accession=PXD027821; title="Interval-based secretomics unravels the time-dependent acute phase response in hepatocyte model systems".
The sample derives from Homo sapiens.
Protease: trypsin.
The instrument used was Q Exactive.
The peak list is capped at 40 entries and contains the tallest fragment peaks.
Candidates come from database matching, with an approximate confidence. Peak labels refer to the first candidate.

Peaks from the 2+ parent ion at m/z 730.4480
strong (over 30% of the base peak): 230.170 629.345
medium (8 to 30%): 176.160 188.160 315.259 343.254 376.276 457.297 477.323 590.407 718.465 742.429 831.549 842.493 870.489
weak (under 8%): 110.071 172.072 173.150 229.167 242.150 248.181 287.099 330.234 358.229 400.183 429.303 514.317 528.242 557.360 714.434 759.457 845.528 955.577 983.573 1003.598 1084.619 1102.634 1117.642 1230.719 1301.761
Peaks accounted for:
376.276	y1 +K(+229.16)
477.323	y2 +T
590.407	y3 +I
718.465	y4 +Q
831.549	y5 +L
1003.598	y7 +GD
1117.642	y8 +N
343.254	b1 +(+229.16)-I
457.297	b2 +N
514.317	b3 +G
629.345	b4 +D
742.429	b5 +L
870.489	b6 +Q
983.573	b7 +I
1084.619	b8 +T
315.259	a1
429.303	a2
714.434	a5
842.493	a6
955.577	a7
172.072	internal NG
242.150	internal LQ
287.099	internal NGD
400.183	internal NGDL
230.170	tag ion
Interpretation: (+229.16)-INGDLQITK(+229.16) - confident, 99%
Modifications: a TMT 6/10/11-plex tag on the N-terminus and a TMT 6/10/11-plex tag on K9 | Formula: C59[13C]8H116N14[15N]2O19 | Monoisotopic mass: 1458.8812 Da | Mass error: +0.2 ppm | Bonds covered: 8 of 8 | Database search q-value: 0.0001 | Source protein: Galectin-related protein (LGALSL, Q3ZCW2) | Position in protein: 162-170 | Residues the ladder does not order: none